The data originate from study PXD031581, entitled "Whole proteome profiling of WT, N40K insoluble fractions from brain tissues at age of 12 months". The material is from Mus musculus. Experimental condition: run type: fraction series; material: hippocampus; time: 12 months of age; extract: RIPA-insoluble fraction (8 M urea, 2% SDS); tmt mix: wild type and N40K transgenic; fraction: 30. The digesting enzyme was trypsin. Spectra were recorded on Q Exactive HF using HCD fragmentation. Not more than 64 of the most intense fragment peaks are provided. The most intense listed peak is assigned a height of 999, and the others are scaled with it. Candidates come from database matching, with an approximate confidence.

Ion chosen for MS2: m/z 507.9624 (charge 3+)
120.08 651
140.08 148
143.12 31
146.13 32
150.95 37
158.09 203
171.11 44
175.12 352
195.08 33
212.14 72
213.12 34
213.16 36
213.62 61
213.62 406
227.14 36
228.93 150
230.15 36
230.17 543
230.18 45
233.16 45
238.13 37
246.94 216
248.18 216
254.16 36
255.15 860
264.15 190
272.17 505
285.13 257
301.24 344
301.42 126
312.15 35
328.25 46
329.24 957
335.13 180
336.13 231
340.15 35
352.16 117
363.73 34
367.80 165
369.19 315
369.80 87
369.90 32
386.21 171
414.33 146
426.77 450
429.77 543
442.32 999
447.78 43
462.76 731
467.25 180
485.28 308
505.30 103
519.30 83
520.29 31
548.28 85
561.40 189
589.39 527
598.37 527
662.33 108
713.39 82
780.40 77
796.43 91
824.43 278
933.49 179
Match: [+229.1629]-VLFHT[-18.0106]DLVNPR
ID confidence: 65%
Other possibilities: [+229.1629]-VLFHTD[-18.0106]LVNPR [25%]
The peaks do not settle the modification site.
Fragment annotation for the first candidate: 120.08: imm. F; 158.09: y1-17; 175.12: y1; 213.16: int LV; 230.17: intact tag; 254.16: y2-18; 255.15: y2-17; 272.17: y2; 285.13: int FH; 301.24: a1; 312.15: int T[-18.0106]DL; 329.24: b1; 336.13: int HT[-18.0106]D; 363.73: b4(2+); 369.19: y3-17; 386.21: y3; 414.33: a2; 442.32: b2; 462.76: b6(2+); 467.25: y8(2+); 485.28: y4; 519.30: b7(2+); 561.40: a3; 589.39: b3; 598.37: y5; 713.39: y6; 796.43: y7; 933.49: y8